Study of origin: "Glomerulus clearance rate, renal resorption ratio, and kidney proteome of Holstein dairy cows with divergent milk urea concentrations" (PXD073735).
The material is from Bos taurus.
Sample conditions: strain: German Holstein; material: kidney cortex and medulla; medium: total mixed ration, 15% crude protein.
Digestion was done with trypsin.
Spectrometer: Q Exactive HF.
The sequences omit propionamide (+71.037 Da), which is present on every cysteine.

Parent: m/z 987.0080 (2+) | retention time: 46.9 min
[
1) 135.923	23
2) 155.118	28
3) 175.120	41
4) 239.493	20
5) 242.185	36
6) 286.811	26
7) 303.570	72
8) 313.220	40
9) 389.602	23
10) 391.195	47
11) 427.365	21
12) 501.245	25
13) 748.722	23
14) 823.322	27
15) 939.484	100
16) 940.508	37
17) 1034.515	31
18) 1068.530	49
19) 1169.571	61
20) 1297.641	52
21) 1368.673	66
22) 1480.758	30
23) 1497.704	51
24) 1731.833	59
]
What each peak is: 939.484: y7; 1368.673: y11; 1169.571: y9; 1731.833: y14; 1297.641: y10; 1497.704: y12; 1068.530: y8; 175.120: y1; 313.220: b3; 242.185: b2; 1034.515: b9; 501.245: y3
Peptide call: LKAYEAQTEPVLEYYR
Match confidence: 0.99
Mods: none; Chemical formula: C91H137N21O28; Mass error: +3.7 ppm; Backbone bonds with an ion: 10 of 15; Protein: GTP:AMP phosphotransferase AK3, mitochondrial (AK3, P08760); Position in protein: 173-188; Order not fixed by the main ion series: L1-K2, P10-E13